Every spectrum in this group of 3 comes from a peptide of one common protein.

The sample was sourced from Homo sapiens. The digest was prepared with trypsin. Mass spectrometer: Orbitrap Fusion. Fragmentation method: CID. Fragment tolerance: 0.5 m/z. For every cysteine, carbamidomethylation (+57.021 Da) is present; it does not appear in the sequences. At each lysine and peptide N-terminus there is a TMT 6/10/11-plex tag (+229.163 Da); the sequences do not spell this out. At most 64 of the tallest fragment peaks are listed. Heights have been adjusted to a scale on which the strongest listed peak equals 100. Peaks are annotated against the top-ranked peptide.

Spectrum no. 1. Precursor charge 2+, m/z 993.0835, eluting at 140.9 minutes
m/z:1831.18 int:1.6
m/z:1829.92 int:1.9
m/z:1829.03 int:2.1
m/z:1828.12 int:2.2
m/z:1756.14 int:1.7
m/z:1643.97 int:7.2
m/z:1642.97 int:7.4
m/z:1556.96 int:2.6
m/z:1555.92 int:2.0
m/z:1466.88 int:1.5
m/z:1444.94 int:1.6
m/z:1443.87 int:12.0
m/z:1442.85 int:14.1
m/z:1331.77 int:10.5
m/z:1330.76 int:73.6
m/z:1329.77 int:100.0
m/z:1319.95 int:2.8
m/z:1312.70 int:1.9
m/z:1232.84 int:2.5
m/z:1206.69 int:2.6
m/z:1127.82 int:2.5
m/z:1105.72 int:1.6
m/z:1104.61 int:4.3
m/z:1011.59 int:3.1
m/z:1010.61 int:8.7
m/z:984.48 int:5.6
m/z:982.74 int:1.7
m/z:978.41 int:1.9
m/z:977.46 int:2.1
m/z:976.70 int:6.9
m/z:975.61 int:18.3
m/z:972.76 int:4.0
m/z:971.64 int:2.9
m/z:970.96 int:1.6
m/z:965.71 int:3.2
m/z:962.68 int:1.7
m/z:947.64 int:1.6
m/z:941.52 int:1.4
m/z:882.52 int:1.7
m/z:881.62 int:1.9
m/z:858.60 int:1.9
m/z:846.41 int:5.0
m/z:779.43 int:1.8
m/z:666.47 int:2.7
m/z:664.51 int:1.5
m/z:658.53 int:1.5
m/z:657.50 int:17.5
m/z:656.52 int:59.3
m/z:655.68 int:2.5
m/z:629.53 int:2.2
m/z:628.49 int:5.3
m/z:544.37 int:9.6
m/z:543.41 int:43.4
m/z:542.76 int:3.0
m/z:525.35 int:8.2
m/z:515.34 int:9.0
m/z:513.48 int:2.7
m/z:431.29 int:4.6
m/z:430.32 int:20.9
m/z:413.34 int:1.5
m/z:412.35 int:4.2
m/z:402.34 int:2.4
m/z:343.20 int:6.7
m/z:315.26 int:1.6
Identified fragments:
y6 666.47
y7 779.43
y9 975.61
y10 1104.61
y11 1232.84
y12 1329.77
y13 1442.85
y14 1555.92
y15 1642.97
b1 343.20
b2 430.32
b3 543.41
b4 656.52
b6 881.62
b7 1010.61
b9 1206.69
b10 1319.95
b11 1466.88
b2-H2O 412.35
b3-H2O 525.35
a1 315.26
a2 402.34
a3 515.34
a4 628.49
b2 M+1 431.29
b3 M+1 544.37
b4 M+1 657.50
y9 M+1 976.70
b7 M+1 1011.59
y10 M+1 1105.72
y12 M+1 1330.76
y13 M+1 1443.87
y15 M+1 1643.97
ID: LSIIPQEPVLFSGTVR
Match confidence: secure, 99%

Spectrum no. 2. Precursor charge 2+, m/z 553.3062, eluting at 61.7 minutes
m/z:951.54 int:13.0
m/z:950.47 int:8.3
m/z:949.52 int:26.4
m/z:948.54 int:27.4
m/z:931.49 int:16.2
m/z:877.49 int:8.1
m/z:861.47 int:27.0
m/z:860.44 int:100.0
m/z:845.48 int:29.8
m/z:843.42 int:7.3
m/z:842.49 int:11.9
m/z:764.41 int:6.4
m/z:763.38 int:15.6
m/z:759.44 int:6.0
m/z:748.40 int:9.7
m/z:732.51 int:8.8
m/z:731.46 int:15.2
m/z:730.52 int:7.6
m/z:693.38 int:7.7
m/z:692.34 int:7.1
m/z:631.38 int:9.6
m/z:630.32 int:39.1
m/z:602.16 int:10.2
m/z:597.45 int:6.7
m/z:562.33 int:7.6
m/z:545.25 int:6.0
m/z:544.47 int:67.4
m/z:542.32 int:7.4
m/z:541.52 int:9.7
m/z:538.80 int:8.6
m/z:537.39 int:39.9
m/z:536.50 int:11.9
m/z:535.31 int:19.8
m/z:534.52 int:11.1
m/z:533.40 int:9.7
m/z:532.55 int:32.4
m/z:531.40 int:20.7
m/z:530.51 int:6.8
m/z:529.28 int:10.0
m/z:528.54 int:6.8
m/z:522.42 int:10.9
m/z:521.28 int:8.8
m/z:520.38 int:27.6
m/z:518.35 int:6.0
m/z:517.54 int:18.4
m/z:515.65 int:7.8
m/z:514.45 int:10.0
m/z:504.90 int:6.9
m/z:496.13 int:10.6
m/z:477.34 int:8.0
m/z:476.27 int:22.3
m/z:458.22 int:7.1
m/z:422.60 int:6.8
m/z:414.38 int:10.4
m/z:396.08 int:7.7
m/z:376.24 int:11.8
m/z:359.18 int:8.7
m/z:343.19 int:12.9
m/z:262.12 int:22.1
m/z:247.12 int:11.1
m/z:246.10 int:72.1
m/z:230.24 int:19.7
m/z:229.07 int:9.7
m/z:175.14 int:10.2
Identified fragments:
y1 175.14
y2 246.10
y4 476.27
y6 692.34
y7 763.38
b1 343.19
b2 414.38
b4 630.32
b5 731.46
b6 860.44
b7 931.49
y4-H2O 458.22
b6-H2O 842.49
precursor-H2O 2+ 544.47
y4 M+1 477.34
b4 M+1 631.38
b5 M+1 732.51
y7 M+1 764.41
b6-H2O M+1 843.42
b6 M+1 861.47
ID: LASETEAR
Match confidence: secure, 98%

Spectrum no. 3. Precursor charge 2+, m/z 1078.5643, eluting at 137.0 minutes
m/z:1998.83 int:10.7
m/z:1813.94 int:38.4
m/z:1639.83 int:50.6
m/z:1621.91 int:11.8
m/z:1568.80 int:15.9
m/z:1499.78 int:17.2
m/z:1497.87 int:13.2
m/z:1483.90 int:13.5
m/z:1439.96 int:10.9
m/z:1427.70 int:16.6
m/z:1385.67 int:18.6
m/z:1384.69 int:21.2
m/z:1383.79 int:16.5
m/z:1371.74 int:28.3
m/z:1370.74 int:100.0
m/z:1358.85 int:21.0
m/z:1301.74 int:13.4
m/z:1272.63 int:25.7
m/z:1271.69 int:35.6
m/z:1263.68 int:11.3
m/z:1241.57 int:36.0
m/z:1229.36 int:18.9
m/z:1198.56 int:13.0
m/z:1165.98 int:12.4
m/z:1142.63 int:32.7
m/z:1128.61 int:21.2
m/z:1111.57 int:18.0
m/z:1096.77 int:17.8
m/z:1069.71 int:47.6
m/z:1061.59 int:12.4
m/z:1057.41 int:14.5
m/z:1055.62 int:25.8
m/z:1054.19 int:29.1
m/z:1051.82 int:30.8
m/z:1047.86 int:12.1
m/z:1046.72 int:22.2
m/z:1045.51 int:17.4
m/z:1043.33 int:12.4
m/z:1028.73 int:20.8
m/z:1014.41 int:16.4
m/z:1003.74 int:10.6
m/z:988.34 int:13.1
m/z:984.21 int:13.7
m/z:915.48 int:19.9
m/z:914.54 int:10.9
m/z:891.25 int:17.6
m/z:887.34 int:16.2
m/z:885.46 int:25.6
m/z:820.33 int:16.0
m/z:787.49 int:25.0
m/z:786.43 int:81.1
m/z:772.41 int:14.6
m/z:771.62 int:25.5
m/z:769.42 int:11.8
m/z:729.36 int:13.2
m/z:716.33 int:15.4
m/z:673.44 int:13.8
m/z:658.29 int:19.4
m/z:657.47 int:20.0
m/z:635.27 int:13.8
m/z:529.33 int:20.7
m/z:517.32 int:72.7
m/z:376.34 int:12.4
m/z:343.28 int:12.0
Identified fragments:
y5 517.32
y7 729.36
y9 885.46
y10 1014.41
y11 1128.61
y12 1241.57
y13 1370.74
y14 1499.78
y16 1813.94
b1 343.28
b2 529.33
b3 657.47
b5 915.48
b6 1028.73
b7 1142.63
b8 1271.69
b10 1427.70
b12 1639.83
y11-NH3 1111.57
b12-H2O 1621.91
b4-NH3 or y8-NH3 769.42
y8 or b4 786.43
precursor-H2O 2+ 1069.71
b8 M+1 1272.63
y13 M+1 1371.74
ID: LWQEELNEVGPDAASLR
Match confidence: secure, 99%

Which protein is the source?
ATP-binding cassette sub-family C member 5 (ABCC5, O15440).

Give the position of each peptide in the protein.
LWQEELNEVGPDAASLR (152-168), LASETEAR (1149-1156), LSIIPQEPVLFSGTVR (1270-1285).

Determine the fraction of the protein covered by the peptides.
3% of the sequence (41 out of 1437 residues).